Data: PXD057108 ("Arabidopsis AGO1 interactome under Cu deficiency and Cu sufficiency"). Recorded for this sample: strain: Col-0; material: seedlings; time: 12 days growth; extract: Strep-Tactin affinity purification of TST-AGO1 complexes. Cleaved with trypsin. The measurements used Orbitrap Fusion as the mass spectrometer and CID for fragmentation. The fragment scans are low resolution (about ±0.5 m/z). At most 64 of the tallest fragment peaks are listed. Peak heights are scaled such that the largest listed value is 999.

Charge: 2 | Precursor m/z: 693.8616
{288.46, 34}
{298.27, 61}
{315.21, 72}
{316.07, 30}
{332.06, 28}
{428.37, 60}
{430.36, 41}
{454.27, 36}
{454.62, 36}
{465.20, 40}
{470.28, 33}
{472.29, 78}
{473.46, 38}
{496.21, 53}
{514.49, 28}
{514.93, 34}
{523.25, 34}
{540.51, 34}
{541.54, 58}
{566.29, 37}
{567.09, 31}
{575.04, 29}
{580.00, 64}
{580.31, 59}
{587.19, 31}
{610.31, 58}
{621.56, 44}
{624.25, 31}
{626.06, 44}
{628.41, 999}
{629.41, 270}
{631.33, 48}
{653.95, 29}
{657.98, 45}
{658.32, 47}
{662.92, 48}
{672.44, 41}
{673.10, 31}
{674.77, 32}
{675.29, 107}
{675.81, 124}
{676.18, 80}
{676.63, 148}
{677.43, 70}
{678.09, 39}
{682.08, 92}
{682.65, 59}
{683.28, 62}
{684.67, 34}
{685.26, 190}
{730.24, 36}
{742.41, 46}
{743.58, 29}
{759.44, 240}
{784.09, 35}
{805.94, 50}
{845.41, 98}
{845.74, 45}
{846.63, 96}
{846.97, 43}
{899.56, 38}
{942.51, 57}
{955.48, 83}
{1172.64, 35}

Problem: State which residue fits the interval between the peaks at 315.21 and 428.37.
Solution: The gap is 113.16, which matches leucine or isoleucine (L/I), residue mass 113.08.

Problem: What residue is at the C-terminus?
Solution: It is arginine (R).

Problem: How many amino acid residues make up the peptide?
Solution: Peptide length = 11 residues.

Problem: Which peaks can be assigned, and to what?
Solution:
b2-NH3	298.27
b2	315.21
b3	428.37
y5	628.41
y5 isotope	629.41
precursor-H2O++	685.26
b6-NH3	742.41
b6	759.44
y8-NH3	942.51

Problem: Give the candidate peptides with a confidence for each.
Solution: WQISEDPSLRR
Estimated probability: 99%

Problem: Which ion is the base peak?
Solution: The peak at m/z 628.41 is y5: the last 5 residues (PSLRR), charge 1+.

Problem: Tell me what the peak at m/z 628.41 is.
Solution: The peak at m/z 628.41 comes from y5, that is, the last 5 residues (PSLRR), charge 1+.